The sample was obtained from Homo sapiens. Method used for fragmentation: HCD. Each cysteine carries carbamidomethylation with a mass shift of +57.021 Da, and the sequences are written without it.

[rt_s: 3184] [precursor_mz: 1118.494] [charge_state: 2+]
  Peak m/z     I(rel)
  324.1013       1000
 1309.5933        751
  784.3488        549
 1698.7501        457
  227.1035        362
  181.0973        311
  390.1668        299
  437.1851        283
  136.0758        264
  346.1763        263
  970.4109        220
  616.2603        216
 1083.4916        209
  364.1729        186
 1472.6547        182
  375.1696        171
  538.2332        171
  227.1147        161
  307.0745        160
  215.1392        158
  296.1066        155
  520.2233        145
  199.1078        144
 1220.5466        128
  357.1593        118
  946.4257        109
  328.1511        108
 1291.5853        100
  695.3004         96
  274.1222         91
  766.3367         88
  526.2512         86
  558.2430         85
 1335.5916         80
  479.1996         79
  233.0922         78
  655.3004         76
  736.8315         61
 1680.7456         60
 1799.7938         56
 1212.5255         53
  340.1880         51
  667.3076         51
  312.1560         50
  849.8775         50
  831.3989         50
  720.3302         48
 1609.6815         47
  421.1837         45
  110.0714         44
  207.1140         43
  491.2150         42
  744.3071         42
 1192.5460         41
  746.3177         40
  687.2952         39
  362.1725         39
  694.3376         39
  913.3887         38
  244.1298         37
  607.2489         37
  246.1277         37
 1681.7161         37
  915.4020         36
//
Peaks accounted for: y2 at 227.1147; y3 at 364.1729; y4 at 479.1996; y5 at 616.2603; y6 at 687.2952; y7 at 784.3488; y8 at 913.3887; y9 at 970.4109; y10 at 1083.4916; y12 at 1309.5933; y12 2+ at 655.3004; y13 at 1472.6547; y13 2+ at 736.8315; y15 at 1698.7501; y15 2+ at 849.8775; y16 at 1799.7938; b2 at 324.1013; b3 at 437.1851; b4 at 538.2332; y12-H2O at 1291.5853; y15-H2O at 1680.7456; y15-NH3 at 1681.7161; b4-H2O at 520.2233; b6-H2O at 746.3177; a2 at 296.1066; int(TP-H2O) at 181.0973; int(TP) at 199.1078; int(LT) at 215.1392; int(PE) at 227.1035; int(CL-CO) at 246.1277; int(CL) at 274.1222; int(TPE) at 328.1511; int(PEL) at 340.1880; int(CLT-H2O) at 357.1593; int(CLT) at 375.1696; int(PEY) at 390.1668; int(PAHN(deam)) at 421.1837; int(TPEY) at 491.2150; int(PELGE) at 526.2512; int(PAHN(deam)H) at 558.2430; int(PAHN(deam)HH) at 695.3004; immonium H at 110.0714; immonium Y at 136.0758
Call: YCLTPEYPELGEPAHN(deam)HHA
Reliability: 99%
Elemental formula: C99H138N26O32S
Backbone bonds with an ion: 14 of 18
Protein: Calponin-1 (CNN1, P51911)
Neutral mass: 2234.973 Da
Residues the ladder does not order: Y1-C2, P5-E6, P8-E9, H18-A19